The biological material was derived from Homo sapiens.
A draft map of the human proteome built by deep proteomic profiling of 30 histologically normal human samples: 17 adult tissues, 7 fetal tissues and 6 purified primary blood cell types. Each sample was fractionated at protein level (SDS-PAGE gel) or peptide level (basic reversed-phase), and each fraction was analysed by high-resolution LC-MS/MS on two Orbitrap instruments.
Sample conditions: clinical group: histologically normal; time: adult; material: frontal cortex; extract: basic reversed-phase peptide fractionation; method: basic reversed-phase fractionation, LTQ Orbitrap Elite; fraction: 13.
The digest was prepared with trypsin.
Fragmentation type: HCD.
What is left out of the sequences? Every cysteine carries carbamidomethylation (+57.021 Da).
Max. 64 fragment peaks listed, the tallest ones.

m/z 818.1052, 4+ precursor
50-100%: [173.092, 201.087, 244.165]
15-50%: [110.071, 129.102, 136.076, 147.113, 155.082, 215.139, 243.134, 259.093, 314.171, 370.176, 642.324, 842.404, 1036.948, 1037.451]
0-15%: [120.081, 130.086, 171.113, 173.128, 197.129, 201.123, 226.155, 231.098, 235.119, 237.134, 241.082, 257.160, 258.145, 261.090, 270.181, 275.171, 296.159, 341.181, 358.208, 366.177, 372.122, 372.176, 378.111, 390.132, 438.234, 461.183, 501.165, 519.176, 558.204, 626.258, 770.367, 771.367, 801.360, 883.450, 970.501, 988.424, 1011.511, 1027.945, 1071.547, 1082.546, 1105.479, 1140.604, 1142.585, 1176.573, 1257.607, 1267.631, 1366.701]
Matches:
- AELEEMEEVHPSDEEEEDATKAEGFYQK | very high
Calculated monoisotopic mass: 3268.3878 Da | Precursor error: +1.2 ppm | Intensity explained: 75% | Measured neutral mass: 3268.392 Da | Order taken from the database: A1-E2, E4-V9, S12-E17, G24-F25
Interpreted peaks: 147.11 (y1), 275.17 (y2), 438.23 (y3), 642.32 (y5), 771.37 (y6), 842.40 (y7), 970.50 (y8), 1071.55 (y9), 1142.59 (y10), 1257.61 (y11), 988.42 (y17 2+), 1036.95 (y18 2+), 1105.48 (y19 2+), 201.09 (b2), 314.17 (b3), 129.10 (y1-H2O), 130.09 (y1-NH3), 257.16 (y2-H2O), 258.15 (y2-NH3), 1027.95 (y18-H2O 2+), 296.16 (b3-H2O), 173.09 (a2), 215.14 (internal EL-CO), 231.10 (internal EE-CO), 235.12 (internal HP), 237.13 (internal VH), 241.08 (internal EE-H2O), 243.13 (internal EL), 259.09 (internal EE), 261.09 (internal EM), 366.18 (internal EVH), 372.12 (internal EEM-H2O), 372.18 (internal ELE), 390.13 (internal EEM), 519.18 (internal EEME), 558.20 (internal PSDEE), 110.07 (immonium H), 120.08 (immonium F), 136.08 (immonium Y), 1037.45 (y18 2+ M+1)